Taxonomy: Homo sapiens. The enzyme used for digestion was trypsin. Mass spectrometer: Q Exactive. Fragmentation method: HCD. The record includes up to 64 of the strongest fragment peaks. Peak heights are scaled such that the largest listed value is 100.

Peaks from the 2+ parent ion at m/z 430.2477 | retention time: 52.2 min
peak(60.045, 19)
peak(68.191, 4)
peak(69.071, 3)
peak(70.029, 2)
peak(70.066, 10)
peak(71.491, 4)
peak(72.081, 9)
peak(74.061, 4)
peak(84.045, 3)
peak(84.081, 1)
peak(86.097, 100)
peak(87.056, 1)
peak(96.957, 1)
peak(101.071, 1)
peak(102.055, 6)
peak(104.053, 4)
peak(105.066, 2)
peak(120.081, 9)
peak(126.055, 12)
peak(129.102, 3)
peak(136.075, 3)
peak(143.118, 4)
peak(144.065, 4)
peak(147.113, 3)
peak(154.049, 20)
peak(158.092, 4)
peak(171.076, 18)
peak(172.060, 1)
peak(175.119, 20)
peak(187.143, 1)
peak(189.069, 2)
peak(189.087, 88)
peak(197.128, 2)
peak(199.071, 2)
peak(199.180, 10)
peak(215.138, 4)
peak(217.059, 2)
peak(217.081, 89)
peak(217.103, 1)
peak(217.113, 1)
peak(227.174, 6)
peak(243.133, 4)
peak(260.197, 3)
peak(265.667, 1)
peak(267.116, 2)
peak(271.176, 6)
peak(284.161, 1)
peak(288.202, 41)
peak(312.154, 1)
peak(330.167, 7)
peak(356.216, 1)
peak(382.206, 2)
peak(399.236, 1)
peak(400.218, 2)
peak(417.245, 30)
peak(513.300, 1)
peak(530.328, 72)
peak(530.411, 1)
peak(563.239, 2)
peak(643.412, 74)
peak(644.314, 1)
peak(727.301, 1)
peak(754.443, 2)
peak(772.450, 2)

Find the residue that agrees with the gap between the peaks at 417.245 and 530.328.
The residue mass of leucine or isoleucine (L/I) is 113.084, which matches the gap of 113.083.

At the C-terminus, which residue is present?
Arginine [R].

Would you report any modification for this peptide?
Yes. Reportable: deamidation on Q2 and deamidation on Q5.

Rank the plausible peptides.
SQ(+0.98)LLQ(+0.98)LR 0.99

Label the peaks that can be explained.
86.097: imm L/I | 217.081: b2 | 189.087: a2 | 643.412: y5 | 530.328: y4 | 288.202: y2 | 417.245: y3 | 175.119: y1 | 60.045: a1 | 199.180: internal-LL-CO | 330.167: b3 | 227.174: internal-LL | 271.176: y2-NH3 | 215.138: internal-Q(+0.98)L-CO | 243.133: internal-Q(+0.98)L | 158.092: y1-NH3 | 199.071: b2-H2O | 772.450: y6 | 400.218: y3-NH3 | 356.216: internal-Q(+0.98)LL | 513.300: y4-NH3 | 399.236: y3-H2O | 265.667: y4 2+ | 312.154: b3-H2O

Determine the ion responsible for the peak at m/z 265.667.
At m/z 265.667: y4 2+, corresponding to the last 4 residues (LQLR), charge 2+.